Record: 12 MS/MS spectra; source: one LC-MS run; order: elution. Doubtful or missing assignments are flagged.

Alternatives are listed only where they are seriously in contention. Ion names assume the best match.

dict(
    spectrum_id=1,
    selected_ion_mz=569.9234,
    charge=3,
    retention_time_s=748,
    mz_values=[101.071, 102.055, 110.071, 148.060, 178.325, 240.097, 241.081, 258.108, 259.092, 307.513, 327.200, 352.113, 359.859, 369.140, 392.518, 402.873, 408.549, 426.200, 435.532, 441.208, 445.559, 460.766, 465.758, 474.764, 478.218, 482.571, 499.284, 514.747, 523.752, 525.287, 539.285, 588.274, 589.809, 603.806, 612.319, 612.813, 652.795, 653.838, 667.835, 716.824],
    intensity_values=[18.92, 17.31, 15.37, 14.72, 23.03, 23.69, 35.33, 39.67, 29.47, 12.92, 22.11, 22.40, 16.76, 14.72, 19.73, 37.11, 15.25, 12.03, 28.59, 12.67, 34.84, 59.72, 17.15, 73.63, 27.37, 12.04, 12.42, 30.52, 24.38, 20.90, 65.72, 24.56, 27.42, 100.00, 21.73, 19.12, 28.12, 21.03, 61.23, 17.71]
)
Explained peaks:
ion	m/z
y(1) +E	148.06
b(7)++	523.75
b(8)++ +E	588.27
b(9)++ +E	652.80
b(10)++ +Q	716.82
y(2)-H2O	258.11
y(2)-NH3	259.09
b(4)-H3PO4++	327.20
b(7)-H3PO4++	474.76
b(7)-H2O++	514.75
b(8)-H3PO4++	539.29
b(9)-H3PO4++	603.81
b(10)-H3PO4++	667.84
immonium Q	101.07
immonium E	102.06
immonium H	110.07
Proposed peptides:
1. (+229.16)-RTPS(+79.97)ASHEEQQE | low
2. (+229.16)-RT(+79.97)PSASHEEQQE | very low
3. (+229.16)-RTPSAS(+79.97)HEEQQE | very low
The doubt is over which residue is modified.
Protein: Small glutamine-rich tetratricopeptide repeat-containing protein alpha (Sgta, Q8BJU0)

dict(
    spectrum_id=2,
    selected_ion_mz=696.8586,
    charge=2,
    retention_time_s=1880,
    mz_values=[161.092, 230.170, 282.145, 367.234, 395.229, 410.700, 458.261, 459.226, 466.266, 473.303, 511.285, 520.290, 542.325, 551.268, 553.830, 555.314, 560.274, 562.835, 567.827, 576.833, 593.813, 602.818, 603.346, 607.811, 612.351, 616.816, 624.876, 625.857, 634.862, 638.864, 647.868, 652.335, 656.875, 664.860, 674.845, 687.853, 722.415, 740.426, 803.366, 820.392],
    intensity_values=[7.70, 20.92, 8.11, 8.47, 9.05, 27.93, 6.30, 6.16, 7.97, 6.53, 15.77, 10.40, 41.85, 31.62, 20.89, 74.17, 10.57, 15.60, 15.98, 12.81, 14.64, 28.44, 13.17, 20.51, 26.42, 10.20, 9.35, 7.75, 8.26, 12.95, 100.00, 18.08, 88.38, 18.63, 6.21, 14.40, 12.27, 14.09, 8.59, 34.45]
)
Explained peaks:
ion	m/z
y(2) +AA	161.09
y(5) +PSI	458.26
y(6) +P	555.31
b(2) +(+229.16)-SR	473.30
b(8)++	560.27
b(9)++ +I	616.82
b(10)++ +A	652.34
b(3)-H3PO4	542.33
b(5)-H3PO4	740.43
b(5)-H2O	820.39
b(5)-H2O++	410.70
b(6)-H2O++	459.23
b(8)-H3PO4++	511.29
b(8)-H2O++	551.27
b(9)-H3PO4++	567.83
b(9)-H2O++	607.81
b(10)-H3PO4++	603.35
precursor-H3PO4++	647.87
precursor-H2O++	687.85
internal PPS	282.15
internal PPSI	395.23
internal PPSIA	466.27
intact tag	230.17
Proposed peptides:
1. (+229.16)-SRS(+79.97)PTPPSIAA | high
Modified residues: a TMT 6/10/11-plex tag on the N-terminus and phosphorylation on S3
Bond coverage: 6 of 10
Protein: Titin (Ttn, A2ASS6)

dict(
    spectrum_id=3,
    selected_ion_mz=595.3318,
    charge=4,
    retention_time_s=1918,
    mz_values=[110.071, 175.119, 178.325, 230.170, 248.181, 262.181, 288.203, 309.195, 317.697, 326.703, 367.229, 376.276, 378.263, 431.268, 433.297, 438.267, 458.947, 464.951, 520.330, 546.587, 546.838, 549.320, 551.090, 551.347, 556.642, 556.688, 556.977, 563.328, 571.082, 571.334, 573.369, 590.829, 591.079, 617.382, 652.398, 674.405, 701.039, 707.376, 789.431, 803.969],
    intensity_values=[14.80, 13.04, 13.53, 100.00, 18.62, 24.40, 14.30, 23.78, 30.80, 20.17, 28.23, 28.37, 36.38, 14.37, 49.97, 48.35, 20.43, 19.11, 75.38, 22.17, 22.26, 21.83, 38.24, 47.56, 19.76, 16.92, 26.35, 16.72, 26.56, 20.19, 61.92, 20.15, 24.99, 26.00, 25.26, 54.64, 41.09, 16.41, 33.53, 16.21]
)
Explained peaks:
ion	m/z
y(1) +K(+229.16)	376.28
y(2) +G	433.30
y(3) +S	520.33
y(4) +P	617.38
y(4)++	309.20
y(5) +G	674.41
y(6) +D	789.43
b(1) +(+229.16)-H	367.23
b(2) +A	438.27
b(3) +I	551.35
b(4) +T	652.40
b(4)++	326.70
b(4)-H2O++	317.70
b(11)-H3PO4++	803.97
precursor-H2O++++	590.83
precursor-NH3++++	591.08
immonium H	110.07
intact tag	230.17
Proposed peptides:
1. (+229.16)-HAITATQK(+229.16)T(+79.97)VDGPSGK(+229.16) | low
2. (+229.16)-HAITAT(+79.97)QK(+229.16)TVDGPSGK(+229.16) | low
The doubt is over which residue is modified.

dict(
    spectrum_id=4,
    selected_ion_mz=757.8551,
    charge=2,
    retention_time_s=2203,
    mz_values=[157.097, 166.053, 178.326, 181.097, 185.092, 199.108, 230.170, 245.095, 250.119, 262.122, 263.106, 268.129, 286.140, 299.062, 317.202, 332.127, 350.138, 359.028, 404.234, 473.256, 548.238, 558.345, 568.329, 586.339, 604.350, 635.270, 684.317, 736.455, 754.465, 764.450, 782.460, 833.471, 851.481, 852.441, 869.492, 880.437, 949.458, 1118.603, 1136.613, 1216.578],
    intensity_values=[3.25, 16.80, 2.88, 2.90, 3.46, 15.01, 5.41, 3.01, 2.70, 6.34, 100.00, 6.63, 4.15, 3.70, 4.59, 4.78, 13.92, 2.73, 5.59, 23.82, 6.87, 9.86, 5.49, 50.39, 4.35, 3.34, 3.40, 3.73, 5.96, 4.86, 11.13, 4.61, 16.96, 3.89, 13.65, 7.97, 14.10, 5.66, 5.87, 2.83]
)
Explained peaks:
ion	m/z
y(1) +M(+15.99)	166.05
y(2) +P	263.11
y(3) +S	350.14
y(5) +PT	548.24
y(6) +S	635.27
b(1) +(+229.16)-S	317.20
b(2) +S	404.23
b(4) +S(+79.97)L	684.32
b(6) +PV	880.44
y(2)-CH4SO	199.11
y(2)-H2O	245.10
y(3)-CH4SO	286.14
y(3)-H2O	332.13
b(3)-H3PO4	473.26
b(4)-H3PO4	586.34
b(6)-H3PO4	782.46
b(7)-H3PO4	869.49
b(7)-H2O	949.46
a(6)	852.44
internal SP-CO	157.10
internal SP	185.09
intact tag	230.17
Proposed peptides:
1. (+229.16)-SSS(+79.97)LPVSPTSPM(+15.99) | very high
Modified residues: a TMT 6/10/11-plex tag on the N-terminus, phosphorylation on S3 and oxidation on M12
Bond coverage: 8 of 11
Protein: Transmembrane protein 233 (Tmem233, A0A0A0MQE1)

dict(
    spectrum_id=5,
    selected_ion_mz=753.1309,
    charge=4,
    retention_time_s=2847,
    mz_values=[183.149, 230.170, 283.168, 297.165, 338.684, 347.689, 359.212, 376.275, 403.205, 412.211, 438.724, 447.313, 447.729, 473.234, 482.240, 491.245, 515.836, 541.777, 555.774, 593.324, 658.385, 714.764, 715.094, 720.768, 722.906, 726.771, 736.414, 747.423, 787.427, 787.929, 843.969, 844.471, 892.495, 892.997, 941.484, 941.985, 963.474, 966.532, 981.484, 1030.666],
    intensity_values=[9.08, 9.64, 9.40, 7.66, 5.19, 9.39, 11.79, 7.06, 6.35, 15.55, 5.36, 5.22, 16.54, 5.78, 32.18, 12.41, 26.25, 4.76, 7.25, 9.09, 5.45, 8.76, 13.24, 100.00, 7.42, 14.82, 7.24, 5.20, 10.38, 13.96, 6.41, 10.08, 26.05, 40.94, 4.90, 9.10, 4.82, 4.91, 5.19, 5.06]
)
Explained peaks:
ion	m/z
y(1) +K(+229.16)	376.28
y(2) +A	447.31
y(5) +PK(+229.16)E	1030.67
y(5)++	515.84
y(12)++	941.48
b(1) +(+229.16)-E	359.21
b(3) +PH	593.32
b(3)++	297.17
b(4)++ +T	347.69
b(5)++ +E	412.21
b(6)++ +A	447.73
b(7) +S	981.48
b(7)++	491.25
y(8)-H3PO4++	658.39
y(9)-H3PO4++	722.91
y(10)-H3PO4++	787.43
y(11)-H3PO4++	843.97
y(12)-H3PO4++	892.50
b(4)-H2O++	338.68
b(5)-H2O++	403.21
b(6)-H2O++	438.72
b(7)-H2O	963.47
b(7)-H2O++	482.24
b(8)-H2O++	555.77
intact tag	230.17
y(10)-H3PO4++ M+1	787.93
y(11)-H3PO4++ M+1	844.47
y(12)-H3PO4++ M+1	893.00
y(12)++ M+1	941.99
Proposed peptides:
1. (+229.16)-EPHTEASFPLQ(+0.98)ESES(+79.97)PK(+229.16)EAK(+229.16) | high
Modified residues: a TMT 6/10/11-plex tag on the N-terminus, deamidation on Q11, phosphorylation on S15, a TMT 6/10/11-plex tag on K17 and a TMT 6/10/11-plex tag on K20
Bond coverage: 10 of 19
Protein: Syncoilin (Sync, Q9EPM5)

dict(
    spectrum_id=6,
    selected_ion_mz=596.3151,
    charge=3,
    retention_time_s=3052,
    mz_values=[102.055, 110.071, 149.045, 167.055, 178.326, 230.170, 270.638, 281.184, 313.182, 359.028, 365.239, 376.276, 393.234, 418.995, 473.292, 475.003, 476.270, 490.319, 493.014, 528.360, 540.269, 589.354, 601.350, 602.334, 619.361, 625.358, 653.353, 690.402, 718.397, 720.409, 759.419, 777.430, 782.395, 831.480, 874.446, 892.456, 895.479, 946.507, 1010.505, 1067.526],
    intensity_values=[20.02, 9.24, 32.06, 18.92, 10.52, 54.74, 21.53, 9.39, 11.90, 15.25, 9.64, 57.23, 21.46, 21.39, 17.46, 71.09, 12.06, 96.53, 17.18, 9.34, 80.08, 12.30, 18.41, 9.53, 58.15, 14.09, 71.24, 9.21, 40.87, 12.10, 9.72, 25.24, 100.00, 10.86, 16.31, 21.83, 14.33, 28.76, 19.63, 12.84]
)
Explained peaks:
ion	m/z
y(1) +K(+229.16)	376.28
y(2) +N	490.32
y(3) +E	619.36
y(4) +T	720.41
y(5) +G	777.43
y(6) +D	892.46
b(2) +(+229.16)-FM(+31.99)	540.27
b(3) +I	653.35
b(4) +E	782.40
b(5) +L	895.48
b(6) +D	1010.51
b(7) +G	1067.53
y(2)-NH3	473.29
y(3)-H2O	601.35
y(3)-NH3	602.33
y(5)-H2O	759.42
y(6)-H2O	874.45
a(3)	625.36
immonium E	102.06
intact tag	230.17
Proposed peptides:
1. (+229.16)-FM(+31.99)IELDGTENK(+229.16) | high
Modified residues: a TMT 6/10/11-plex tag on the N-terminus, dioxidation on M2 and a TMT 6/10/11-plex tag on K11
Bond coverage: 9 of 10
Protein: Beta-enolase (Eno3, P21550)

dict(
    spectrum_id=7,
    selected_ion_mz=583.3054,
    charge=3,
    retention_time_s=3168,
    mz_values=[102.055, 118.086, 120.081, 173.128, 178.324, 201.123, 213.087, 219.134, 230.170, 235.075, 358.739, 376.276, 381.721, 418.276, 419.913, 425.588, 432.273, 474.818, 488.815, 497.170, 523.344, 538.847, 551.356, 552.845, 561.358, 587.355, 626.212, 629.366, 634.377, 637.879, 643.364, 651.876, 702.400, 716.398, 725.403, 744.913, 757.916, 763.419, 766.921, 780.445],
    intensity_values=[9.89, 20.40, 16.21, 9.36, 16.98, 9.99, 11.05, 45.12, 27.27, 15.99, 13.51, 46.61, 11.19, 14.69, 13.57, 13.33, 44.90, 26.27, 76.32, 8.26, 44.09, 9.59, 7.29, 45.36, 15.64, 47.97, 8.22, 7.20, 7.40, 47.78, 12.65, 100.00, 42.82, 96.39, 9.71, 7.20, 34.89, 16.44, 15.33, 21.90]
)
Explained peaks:
ion	m/z
y(1) +V	118.09
y(2) +T	219.13
b(2)++ +(+229.16)-EK(+229.16)	358.74
b(3)++ +F	432.27
b(4)++ +L	488.82
b(5)++ +Q	552.85
y(2)-H2O	201.12
y(5)-H2O	626.21
b(6)-H3PO4++	587.36
b(7)-H3PO4++	651.88
b(8)-H3PO4++	716.40
b(9)-H3PO4++	766.92
immonium E	102.06
immonium F	120.08
intact tag	230.17
Proposed peptides:
1. (+229.16)-EK(+229.16)FLQS(+79.97)EETV | very high
Modified residues: a TMT 6/10/11-plex tag on the N-terminus, a TMT 6/10/11-plex tag on K2 and phosphorylation on S6
Bond coverage: 6 of 9
Protein: Seminal vesicle secretory protein 4 (Svs4, P18419)

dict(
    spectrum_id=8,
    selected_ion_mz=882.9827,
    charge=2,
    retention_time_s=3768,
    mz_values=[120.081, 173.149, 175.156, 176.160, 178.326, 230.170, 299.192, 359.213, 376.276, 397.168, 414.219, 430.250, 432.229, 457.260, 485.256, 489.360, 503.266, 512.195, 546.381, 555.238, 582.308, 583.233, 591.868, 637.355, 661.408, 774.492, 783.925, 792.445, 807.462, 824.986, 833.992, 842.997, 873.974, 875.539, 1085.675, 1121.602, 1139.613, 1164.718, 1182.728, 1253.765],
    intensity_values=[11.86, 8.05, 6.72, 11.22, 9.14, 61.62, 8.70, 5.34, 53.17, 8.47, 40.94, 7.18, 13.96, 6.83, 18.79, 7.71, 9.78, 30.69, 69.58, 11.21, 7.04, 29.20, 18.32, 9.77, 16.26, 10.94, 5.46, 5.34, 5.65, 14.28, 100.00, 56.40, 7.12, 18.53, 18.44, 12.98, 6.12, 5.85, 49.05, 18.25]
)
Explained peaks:
ion	m/z
y(1) +K(+229.16)	376.28
y(2) +I	489.36
y(3) +G	546.38
y(4) +D	661.41
y(5) +L	774.49
y(6) +T	875.54
y(8) +PL	1085.68
y(9) +P	1182.73
y(9)++	591.87
y(10) +A	1253.77
b(1) +(+229.16)-S(+79.97)	397.17
b(2) +D	512.20
b(3) +A	583.23
y(9)-H2O	1164.72
b(2)-H3PO4	414.22
b(3)-H3PO4	485.26
b(4)-H3PO4	582.31
b(6)-H3PO4	792.45
b(9)-H3PO4	1121.60
a(3)	555.24
precursor-H3PO4++	833.99
precursor-H2O++	873.97
internal PPLTLD	637.36
intact tag	230.17
Proposed peptides:
1. (+229.16)-S(+79.97)DAPPLTLDGIK(+229.16) | very high
Modified residues: a TMT 6/10/11-plex tag on the N-terminus, phosphorylation on S1 and a TMT 6/10/11-plex tag on K12
Bond coverage: 10 of 11
Protein: Acyl carrier protein, mitochondrial (Ndufab1, Q9CR21)

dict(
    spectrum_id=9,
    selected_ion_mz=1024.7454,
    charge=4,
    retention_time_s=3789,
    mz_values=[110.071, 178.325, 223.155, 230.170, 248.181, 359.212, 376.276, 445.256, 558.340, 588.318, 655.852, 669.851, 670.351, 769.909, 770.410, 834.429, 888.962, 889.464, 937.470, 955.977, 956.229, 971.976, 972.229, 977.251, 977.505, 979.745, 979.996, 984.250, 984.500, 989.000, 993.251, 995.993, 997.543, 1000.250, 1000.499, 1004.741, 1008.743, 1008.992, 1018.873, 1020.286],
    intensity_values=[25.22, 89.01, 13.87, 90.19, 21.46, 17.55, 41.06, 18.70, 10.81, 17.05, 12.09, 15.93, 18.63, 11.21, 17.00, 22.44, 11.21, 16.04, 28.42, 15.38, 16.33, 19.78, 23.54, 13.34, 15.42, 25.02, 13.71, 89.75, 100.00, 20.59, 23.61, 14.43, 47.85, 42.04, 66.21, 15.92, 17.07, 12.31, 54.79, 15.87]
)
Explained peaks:
ion	m/z
y(1) +K(+229.16)	376.28
b(1) +(+229.16)-E	359.21
b(6)++	588.32
b(7)++ +Y	669.85
b(9)++ +LS	769.91
b(10)++ +E	834.43
y(6)-NH3	977.51
immonium H	110.07
intact tag	230.17
b(7)++ M+1	670.35
b(9)++ M+1	770.41
Proposed peptides:
1. (+229.16)-ESEK(+229.16)ENYLSEHC(+45.99)PPLHIPGSMSEVQELC(+45.99)K(+229.16) as its M+3 isotope | low
2. (+229.16)-ESEK(+229.16)ENYLSEHC(+45.99)PPLHIPGSMSEVQ(+0.98)ELC(+45.99)K(+229.16) as its M+2 isotope | very low
The 1 Da shift has two readings: isotope or deamidation.

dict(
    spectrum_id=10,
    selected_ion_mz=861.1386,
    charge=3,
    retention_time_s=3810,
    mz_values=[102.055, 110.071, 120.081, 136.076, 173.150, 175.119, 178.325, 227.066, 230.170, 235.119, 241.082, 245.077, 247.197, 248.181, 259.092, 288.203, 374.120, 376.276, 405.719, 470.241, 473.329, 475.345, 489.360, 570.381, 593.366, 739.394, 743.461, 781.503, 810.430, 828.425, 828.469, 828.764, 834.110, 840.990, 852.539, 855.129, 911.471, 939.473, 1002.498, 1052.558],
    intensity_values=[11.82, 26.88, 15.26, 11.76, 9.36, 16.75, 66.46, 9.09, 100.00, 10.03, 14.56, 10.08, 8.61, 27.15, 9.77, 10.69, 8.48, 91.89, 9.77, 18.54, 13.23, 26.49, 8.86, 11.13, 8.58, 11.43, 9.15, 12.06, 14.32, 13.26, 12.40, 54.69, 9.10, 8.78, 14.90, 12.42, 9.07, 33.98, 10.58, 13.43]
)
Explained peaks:
ion	m/z
y(1) +K(+229.16)	376.28
y(2) +V	475.35
b(5)	739.39
b(6) +A	810.43
b(6)++	405.72
b(7) +E	939.47
b(7)++	470.24
b(8) +L	1052.56
b(15)++	911.47
y(4)-NH3	743.46
precursor-H2O+++	855.13
immonium E	102.06
immonium H	110.07
intact tag	230.17
Proposed peptides:
1. (+229.16)-HADSVAELGEQIDNLQ(+0.98)RVK(+229.16) | low
2. (+229.16)-HADSVAELGEQIDNLQRVK(+229.16) as its M+1 isotope | very low
3. (+229.16)-HADSVAELGEQIDN(+0.98)LQRVK(+229.16) | very low
The 1 Da shift has two readings: isotope or deamidation.

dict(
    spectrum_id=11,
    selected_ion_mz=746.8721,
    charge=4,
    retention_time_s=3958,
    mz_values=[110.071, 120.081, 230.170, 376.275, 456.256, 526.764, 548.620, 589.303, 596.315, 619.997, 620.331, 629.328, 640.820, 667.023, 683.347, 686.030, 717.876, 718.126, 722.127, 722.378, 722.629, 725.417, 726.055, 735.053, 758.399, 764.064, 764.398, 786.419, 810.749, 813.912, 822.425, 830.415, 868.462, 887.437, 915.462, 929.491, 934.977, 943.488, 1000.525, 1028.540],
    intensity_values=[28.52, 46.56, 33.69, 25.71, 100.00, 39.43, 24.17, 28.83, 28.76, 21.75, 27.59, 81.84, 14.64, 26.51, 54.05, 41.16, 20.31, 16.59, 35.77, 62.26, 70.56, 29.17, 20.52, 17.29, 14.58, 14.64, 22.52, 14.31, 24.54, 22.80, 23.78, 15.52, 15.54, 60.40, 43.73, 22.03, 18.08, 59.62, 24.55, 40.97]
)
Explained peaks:
ion	m/z
y(4)	456.26
b(3) +(+229.16)-TEE	589.30
b(11)++	822.43
b(11)+++	548.62
b(13)++ +LE	943.49
b(13)+++	629.33
b(14)+++ +L	667.02
b(15)++ +G	1028.54
b(15)+++	686.03
b(16)+++ +F	735.05
b(17)+++ +S	764.06
y(6)-H3PO4	596.32
y(7)-H3PO4	683.35
y(8)-H3PO4	830.42
y(9)-H3PO4	887.44
y(10)-H3PO4	1000.53
b(11)-NH3++	813.91
b(13)-NH3++	934.98
precursor-H3PO4++++	722.13
immonium F	120.08
intact tag	230.17
precursor-H3PO4++++ M+1	722.38
precursor-H3PO4++++ M+2	722.63
b(17)+++ M+1	764.40
Proposed peptides:
1. (+229.16)-TEEERLRLEEELELGFSAS(+79.97)PPSR as its M+1 isotope | high
Modified residues: a TMT 6/10/11-plex tag on the N-terminus and phosphorylation on S19
Bond coverage: 8 of 22
Protein: Titin (Ttn, A2ASS6)

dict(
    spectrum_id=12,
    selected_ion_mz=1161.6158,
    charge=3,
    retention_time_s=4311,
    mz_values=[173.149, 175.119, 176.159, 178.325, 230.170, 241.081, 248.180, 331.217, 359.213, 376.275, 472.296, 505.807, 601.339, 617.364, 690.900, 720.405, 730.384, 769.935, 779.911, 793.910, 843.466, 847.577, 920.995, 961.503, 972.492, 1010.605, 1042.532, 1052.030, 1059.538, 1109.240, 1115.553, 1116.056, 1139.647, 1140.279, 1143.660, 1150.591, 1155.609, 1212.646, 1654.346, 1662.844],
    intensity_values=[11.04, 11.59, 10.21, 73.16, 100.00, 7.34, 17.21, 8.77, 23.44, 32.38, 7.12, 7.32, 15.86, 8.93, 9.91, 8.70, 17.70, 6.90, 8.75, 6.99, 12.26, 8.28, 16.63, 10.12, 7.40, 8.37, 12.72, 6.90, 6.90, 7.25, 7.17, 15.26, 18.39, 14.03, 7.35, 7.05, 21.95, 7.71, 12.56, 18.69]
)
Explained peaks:
ion	m/z
y(1) +K(+229.16)	376.28
y(3) +NK(+229.16)	847.58
b(1) +(+229.16)-E	359.21
b(2) +L	472.30
b(3) +E	601.34
b(4) +E	730.38
b(5) +I	843.47
b(7) +SE	1059.54
b(11)++	793.91
a(1)	331.22
intact tag	230.17
Proposed peptides:
1. (+229.16)-ELEEISERLEEASGATSAQIEMNK(+229.16)K(+229.16) as its M+3 isotope | low
2. (+229.16)-ELEEISERLEEASGATSAQ(+0.98)IEMNK(+229.16)K(+229.16) as its M+2 isotope | very low
The 1 Da shift has two readings: isotope or deamidation.
Protein: Myosin, heavy polypeptide 13, skeletal muscle (Myh13, B1AR69)

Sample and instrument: Origin (species): Mus musculus. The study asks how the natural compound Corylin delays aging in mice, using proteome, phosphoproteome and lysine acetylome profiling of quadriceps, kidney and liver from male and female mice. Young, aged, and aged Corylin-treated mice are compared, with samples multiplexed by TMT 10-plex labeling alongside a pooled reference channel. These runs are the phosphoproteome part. The sample: strain: C57BL/6J; material: quadriceps muscle; extract: TiO2 phosphopeptide enrichment (acetyl-lysine flow-through); sex: male; mixed groups: young, aged, aged + Corylin, pooled reference. The digest was prepared with trypsin. Analysis was carried out on Orbitrap Fusion Lumos.